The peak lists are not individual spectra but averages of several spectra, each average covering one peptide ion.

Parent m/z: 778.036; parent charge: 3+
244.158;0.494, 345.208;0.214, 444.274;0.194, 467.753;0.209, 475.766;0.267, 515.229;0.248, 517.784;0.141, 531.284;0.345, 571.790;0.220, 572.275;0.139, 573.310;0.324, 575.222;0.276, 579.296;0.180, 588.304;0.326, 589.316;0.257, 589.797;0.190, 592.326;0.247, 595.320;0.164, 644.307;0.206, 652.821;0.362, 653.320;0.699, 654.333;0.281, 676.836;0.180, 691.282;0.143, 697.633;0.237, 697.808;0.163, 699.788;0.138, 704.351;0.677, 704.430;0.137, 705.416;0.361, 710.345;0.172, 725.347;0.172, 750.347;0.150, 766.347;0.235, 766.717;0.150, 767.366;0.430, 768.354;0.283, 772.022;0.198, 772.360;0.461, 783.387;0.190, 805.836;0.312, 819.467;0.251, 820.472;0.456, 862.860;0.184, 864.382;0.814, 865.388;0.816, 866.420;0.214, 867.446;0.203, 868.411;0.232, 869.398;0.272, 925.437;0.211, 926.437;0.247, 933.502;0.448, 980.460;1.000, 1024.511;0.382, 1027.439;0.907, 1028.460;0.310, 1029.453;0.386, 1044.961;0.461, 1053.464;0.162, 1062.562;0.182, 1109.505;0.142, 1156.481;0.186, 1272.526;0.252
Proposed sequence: ILN[+0.9840]HLINNQN[+0.9840]EYC[+57.0215]MEVTPK (45%) / ILN[+0.9840]HLINNQ[+0.9840]NEYC[+57.0215]MEVTPK (30%) / ILN[+0.9840]HLINN[+0.9840]QNEYC[+57.0215]MEVTPK (15%) / ILN[+0.9840]HLIN[+0.9840]NQNEYC[+57.0215]MEVTPK (5%)
Ion assignments under the best match:
244.158	y2
345.208	y3
444.274	y4
573.310	y5
704.351	y6
864.382	y7
1027.439	y8
1156.481	y9
1053.464	y17^2
592.326	b5
705.416	b6
819.467	b7
933.502	b8
531.284	b9^2
653.320	b11^2
1044.961	b17^2
691.282	y11-H2O^2
644.307	b11-H2O^2
772.022	parent-H2O^3
772.360	parent-NH3^3
865.388	y7 isotope
1028.460	y8 isotope
1029.453	y8 2nd isotope

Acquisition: This one is from Zea mays. The fragmentation method was CID.